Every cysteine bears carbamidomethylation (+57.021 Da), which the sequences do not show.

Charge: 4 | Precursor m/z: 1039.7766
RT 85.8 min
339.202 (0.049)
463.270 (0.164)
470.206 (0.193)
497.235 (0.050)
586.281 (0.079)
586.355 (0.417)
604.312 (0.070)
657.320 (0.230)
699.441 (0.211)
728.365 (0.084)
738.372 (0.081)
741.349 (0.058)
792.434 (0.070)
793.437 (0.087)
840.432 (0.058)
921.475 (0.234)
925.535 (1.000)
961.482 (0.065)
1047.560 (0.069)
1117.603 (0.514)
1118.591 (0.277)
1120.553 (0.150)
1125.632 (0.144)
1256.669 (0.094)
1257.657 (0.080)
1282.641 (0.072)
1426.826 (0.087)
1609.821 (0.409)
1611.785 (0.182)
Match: GLSHLGQVEPVPWADAFAGPEDDLDLGPFSLPELPLQTK [0.60]; alternatively other [0.40]
Matched peaks:
339.202 (0.049) internal-PLQ
463.270 (0.164) y8++
470.206 (0.193) internal-PWAD
497.235 (0.050) ?
586.281 (0.079) ?
586.355 (0.417) y5+
604.312 (0.070) ?
657.320 (0.230) ?
699.441 (0.211) y6+
728.365 (0.084) ?
738.372 (0.081) ?
741.349 (0.058) ?
792.434 (0.070) b8+
793.437 (0.087) ?
840.432 (0.058) ?
921.475 (0.234) b9+
925.535 (1.000) y8+
961.482 (0.065) ?
1047.560 (0.069) ?
1117.603 (0.514) b11+
1118.591 (0.277) ?
1120.553 (0.150) ?
1125.632 (0.144) ?
1256.669 (0.094) ?
1257.657 (0.080) ?
1282.641 (0.072) ?
1426.826 (0.087) ?
1609.821 (0.409) ?
1611.785 (0.182) ?

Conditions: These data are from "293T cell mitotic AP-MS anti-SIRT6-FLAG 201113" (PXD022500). The origin of the sample is Homo sapiens. The proteins had been digested by trypsin. MS/MS on Q Exactive HF, fragmentation by HCD.